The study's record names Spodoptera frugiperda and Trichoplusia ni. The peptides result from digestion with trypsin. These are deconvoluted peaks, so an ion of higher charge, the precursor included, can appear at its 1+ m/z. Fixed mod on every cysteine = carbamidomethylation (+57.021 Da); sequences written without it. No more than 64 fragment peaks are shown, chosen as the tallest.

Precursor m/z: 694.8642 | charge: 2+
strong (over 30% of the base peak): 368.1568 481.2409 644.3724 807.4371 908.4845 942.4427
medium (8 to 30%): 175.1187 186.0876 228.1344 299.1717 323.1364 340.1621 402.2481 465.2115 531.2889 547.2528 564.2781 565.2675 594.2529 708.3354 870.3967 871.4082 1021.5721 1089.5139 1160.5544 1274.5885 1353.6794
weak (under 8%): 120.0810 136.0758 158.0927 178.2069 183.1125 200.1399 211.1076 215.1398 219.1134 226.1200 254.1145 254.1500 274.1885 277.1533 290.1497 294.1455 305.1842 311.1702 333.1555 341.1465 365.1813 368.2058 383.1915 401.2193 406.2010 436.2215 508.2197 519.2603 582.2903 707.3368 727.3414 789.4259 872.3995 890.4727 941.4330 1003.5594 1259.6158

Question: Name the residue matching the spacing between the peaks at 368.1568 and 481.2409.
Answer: The separation is 113.0841, consistent with leucine or isoleucine (L/I) at residue mass 113.0841.

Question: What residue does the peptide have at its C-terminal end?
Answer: Arginine, i.e. R.

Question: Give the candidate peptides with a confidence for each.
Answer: [-17.0265]-QAANLTYLEQVR
Confidence: 99%

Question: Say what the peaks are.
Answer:
m/z 136.0758: imm(Y)
m/z 158.0927: y1-NH3
m/z 175.1187: y1
m/z 186.0876: int(AN)
m/z 200.1399: int(NL-CO)
m/z 215.1398: int(LT)
m/z 226.1200: a3
m/z 228.1344: int(NL)
m/z 254.1145: b3
m/z 274.1885: y2
m/z 277.1533: int(YL)
m/z 299.1717: int(ANL)
m/z 340.1621: a4
m/z 368.1568: b4
m/z 402.2481: y3
m/z 406.2010: int(YLE)
m/z 481.2409: b5
m/z 531.2889: y4
m/z 564.2781: b6-H2O
m/z 565.2675: b6-NH3
m/z 582.2903: b6
m/z 644.3724: y5
m/z 727.3414: b7-H2O
m/z 789.4259: y6-H2O
m/z 807.4371: y6
m/z 890.4727: y7-H2O
m/z 908.4845: y7
m/z 1003.5594: y8-H2O
m/z 1021.5721: y8

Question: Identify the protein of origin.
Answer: Nucleolar GTP-binding protein 1 (LOC118279740, A0A9R0E2Y3, Spodoptera frugiperda), residues 144 to 155 (shared; other genes: 2).

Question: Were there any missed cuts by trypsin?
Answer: None were missed.

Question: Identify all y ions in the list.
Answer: y1, y2, y3, y4, y5, y6, y7 and y8.